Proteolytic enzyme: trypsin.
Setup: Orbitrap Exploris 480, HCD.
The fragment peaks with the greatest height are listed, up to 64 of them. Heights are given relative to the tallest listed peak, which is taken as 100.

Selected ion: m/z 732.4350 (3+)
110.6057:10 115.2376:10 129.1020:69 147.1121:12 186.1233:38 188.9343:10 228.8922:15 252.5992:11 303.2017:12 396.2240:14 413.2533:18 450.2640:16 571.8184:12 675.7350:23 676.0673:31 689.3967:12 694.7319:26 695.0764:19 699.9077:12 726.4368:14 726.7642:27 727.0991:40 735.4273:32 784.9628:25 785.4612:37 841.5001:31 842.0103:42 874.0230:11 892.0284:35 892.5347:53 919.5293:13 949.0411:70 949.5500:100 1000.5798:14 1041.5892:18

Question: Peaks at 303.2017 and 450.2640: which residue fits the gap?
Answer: The residue matching the gap of 147.0623 is phenylalanine (F), residue mass 147.0684.

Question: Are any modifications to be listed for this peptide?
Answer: Nope.

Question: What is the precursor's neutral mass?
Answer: Taking the proton mass 1.00728 off the m/z and then multiplying by 3 gives 2194.283 Da.

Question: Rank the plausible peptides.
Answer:
1) LGKNTLVALREPSLGPVFGVK (confident)

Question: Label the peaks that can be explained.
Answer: 129.1020 -> y1-H2O | 147.1121 -> y1 | 303.2017 -> y3 | 396.2240 -> b4-NH3 | 413.2533 -> b4 | 450.2640 -> y4 | 675.7350 -> y19+++ | 676.0673 -> y19+++ M+1 | 699.9077 -> y13++ | 726.4368 -> b7 | 726.7642 -> parent-NH3+++ | 727.0991 -> parent-NH3+++ M+1 | 735.4273 -> y14++ | 784.9628 -> y15++ | 785.4612 -> y15++ M+1 | 841.5001 -> y16++ | 892.0284 -> y17++ | 892.5347 -> y17++ M+1 | 949.0411 -> y18++ | 949.5500 -> y18++ M+1 | 1000.5798 -> y10 | 1041.5892 -> y20++